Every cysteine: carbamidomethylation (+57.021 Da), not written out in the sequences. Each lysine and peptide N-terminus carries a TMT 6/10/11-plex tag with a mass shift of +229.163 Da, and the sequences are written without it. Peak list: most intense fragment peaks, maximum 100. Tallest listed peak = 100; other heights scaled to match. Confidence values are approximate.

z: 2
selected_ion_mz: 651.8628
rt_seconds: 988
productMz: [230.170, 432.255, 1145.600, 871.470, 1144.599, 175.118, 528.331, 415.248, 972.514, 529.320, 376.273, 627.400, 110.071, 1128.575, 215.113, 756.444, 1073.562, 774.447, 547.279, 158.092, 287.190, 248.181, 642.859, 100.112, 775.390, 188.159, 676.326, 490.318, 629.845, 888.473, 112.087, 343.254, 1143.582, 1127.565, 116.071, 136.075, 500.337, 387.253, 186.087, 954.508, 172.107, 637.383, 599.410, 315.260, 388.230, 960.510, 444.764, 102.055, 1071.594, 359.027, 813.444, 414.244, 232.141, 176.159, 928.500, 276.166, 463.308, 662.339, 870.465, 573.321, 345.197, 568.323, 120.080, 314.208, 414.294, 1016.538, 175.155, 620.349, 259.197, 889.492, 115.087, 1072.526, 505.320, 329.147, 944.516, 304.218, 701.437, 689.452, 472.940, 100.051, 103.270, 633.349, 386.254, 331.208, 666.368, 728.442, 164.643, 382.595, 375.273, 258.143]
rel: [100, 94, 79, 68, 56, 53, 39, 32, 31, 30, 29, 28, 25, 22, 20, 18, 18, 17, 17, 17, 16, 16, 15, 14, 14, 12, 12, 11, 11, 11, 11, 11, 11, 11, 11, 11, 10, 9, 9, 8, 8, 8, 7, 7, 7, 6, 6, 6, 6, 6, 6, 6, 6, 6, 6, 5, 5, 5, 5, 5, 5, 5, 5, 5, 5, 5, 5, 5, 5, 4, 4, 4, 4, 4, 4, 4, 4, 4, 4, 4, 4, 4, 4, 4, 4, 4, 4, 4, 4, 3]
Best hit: GQLVEDTVGR (secure, 99%)
Molecular formula: C52[13C]4H96N15[15N]O19
Error: -2.4 ppm
Protein: Xanthine dehydrogenase/oxidase (XDH, P47990)
Taxon: Gallus gallus
Precursor neutral mass: 1301.711 Da
Interpreted peaks:
intact tag 230.170
y4 432.255
b6 871.470
y1 175.118
b3 528.331
b2 415.248
b7 972.514
b4 627.400
y2-NH3 215.113
b5 756.444
y5 547.279
y1-NH3 158.092
b1 287.190
p-H2O++ 642.859
y7 775.390
y6 676.326
y8 888.473
imm. R-NH3 112.087
a3 500.337
a2 387.253
b7-H2O 954.508
a4 599.410
imm. E 102.055
b8 1071.594
y4-H2O 414.244
y2 232.141
y8-H2O 870.465
y9 1016.538
a1 259.197
a7 944.516
y3 331.208
internal-TVG 258.143

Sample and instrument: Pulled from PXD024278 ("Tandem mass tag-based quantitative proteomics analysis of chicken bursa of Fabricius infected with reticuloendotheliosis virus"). The biological material was derived from Gallus gallus. Peptides were generated by digestion with trypsin. Note that the data were acquired on Q Exactive Plus with HCD fragmentation.